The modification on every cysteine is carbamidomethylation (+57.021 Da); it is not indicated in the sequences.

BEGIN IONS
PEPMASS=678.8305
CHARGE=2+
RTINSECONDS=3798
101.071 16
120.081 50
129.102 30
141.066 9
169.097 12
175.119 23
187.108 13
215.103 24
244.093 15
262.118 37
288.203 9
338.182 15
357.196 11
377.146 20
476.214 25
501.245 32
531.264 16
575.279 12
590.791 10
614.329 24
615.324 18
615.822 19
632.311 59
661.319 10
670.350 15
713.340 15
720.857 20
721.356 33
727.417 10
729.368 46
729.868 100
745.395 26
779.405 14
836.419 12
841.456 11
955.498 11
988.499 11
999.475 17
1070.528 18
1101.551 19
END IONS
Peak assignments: y1 (175.12) | y2 (338.18) | y3 (501.25) | y4 (614.33) | y5 (727.42) | y6 (841.46) | y7 (955.50) | y8 (1070.53) | y9-18^2+ (590.79) | b2-18 (141.07) | immonium Q (101.07)
Assignment: GTQDNNLLYYR (0.99)
Elemental formula: C59H89N17O20
Theoretical neutral mass: 1355.6470 Da
Precursor mass error: -0.4 ppm
Explained intensity: 20%
Bonds covered: 8 of 10
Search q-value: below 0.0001
Observed mass: 1355.646 Da

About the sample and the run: Sample origin: Mus musculus. Conditions of this sample: genotype: wild type; health: healthy. The proteins had been digested by trypsin. Fragmentation was carried out by HCD, with Q Exactive HF-X as the instrument.